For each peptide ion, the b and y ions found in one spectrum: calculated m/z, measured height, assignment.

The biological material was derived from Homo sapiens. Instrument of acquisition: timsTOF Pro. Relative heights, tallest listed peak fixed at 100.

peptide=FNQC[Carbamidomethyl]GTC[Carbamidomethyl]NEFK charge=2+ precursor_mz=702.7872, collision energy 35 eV
294.181 / 70 [y2]
390.177 / 65 [b3]
423.224 / 40 [y3]
537.267 / 52 [y4]
550.208 / 43 [b4]
607.229 / 48 [b5]
697.297 / 43 [y5]
708.277 / 40 [b6]
798.345 / 37 [y6]
855.367 / 100 [y7]
982.351 / 34 [b8]
1015.397 / 92 [y8]
1111.393 / 9 [b9]
1143.456 / 63 [y9]
1257.499 / 41 [y10]

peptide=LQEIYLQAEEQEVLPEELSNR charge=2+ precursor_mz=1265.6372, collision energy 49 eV
760.424 / 100 [b6]
844.416 / 73 [y7]
888.483 / 90 [b7]
957.500 / 11 [y8]
959.520 / 62 [b8]
1088.562 / 70 [b9]

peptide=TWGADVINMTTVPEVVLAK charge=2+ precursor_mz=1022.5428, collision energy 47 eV
288.134 / 50 [b2]
345.156 / 85 [b3]
430.302 / 100 [y4]
529.371 / 73 [y5]
531.220 / 97 [b5]
630.288 / 90 [b6]
658.413 / 57 [y6]
743.372 / 54 [b7]
755.466 / 60 [y7]
854.535 / 44 [y8]
857.415 / 42 [b8]
955.582 / 52 [y9]
988.456 / 36 [b9]
1056.630 / 50 [y10]
1089.503 / 55 [b10]
1187.670 / 86 [y11]
1190.551 / 42 [b11]
1289.620 / 18 [b12]
1301.713 / 60 [y12]
1414.797 / 58 [y13]

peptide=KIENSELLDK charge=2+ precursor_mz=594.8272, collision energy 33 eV
262.140 / 69 [y2]
371.229 / 39 [b3]
375.224 / 52 [y3]
488.308 / 70 [y4]
572.304 / 60 [b5]
617.350 / 38 [y5]
701.346 / 63 [b6]
704.383 / 7 [y6]
814.430 / 53 [b7]
818.425 / 95 [y7]
927.515 / 44 [b8]
947.468 / 100 [y8]
1042.542 / 43 [b9]
1060.552 / 28 [y9]

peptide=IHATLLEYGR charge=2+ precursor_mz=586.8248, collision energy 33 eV
251.150 / 51 [b2]
322.187 / 49 [b3]
524.246 / 74 [y4]
637.330 / 20 [y5]
851.462 / 100 [y7]
922.499 / 21 [y8]

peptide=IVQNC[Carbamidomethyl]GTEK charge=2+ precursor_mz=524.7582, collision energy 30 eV
213.160 / 25 [b2]
276.155 / 23 [y2]
377.203 / 14 [y3]
434.225 / 18 [y4]
455.261 / 11 [b4]
594.255 / 42 [y5]
708.298 / 40 [y6]
836.357 / 100 [y7]
935.425 / 24 [y8]

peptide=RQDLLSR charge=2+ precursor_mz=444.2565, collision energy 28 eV
262.151 / 48 [y2]
285.167 / 58 [b2]
375.235 / 47 [y3]
400.194 / 85 [b3]
488.319 / 54 [y4]
513.278 / 100 [b4]
603.346 / 27 [y5]
626.362 / 82 [b5]
713.394 / 34 [b6]
731.405 / 94 [y6]

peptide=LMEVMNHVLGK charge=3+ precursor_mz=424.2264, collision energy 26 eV
317.218 / 50 [y3]
416.287 / 100 [y4]
449.252 / 26 [y8++]
513.774 / 64 [y9++]
553.346 / 77 [y5]
579.294 / 26 [y10++]
667.389 / 65 [y6]
798.429 / 63 [y7]
897.497 / 49 [y8]
1026.540 / 36 [y9]

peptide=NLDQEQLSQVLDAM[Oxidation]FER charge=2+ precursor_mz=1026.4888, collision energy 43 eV
471.220 / 94 [b4]
598.265 / 96 [y4]
600.262 / 35 [b5]
669.302 / 82 [y5]
728.321 / 24 [b6]
784.329 / 32 [y6]
841.405 / 68 [b7]
897.413 / 46 [y7]
928.437 / 51 [b8]
996.482 / 52 [y8]
1056.496 / 32 [b9]
1124.541 / 100 [y9]
1155.564 / 50 [b10]
1211.573 / 77 [y10]
1452.715 / 39 [y12]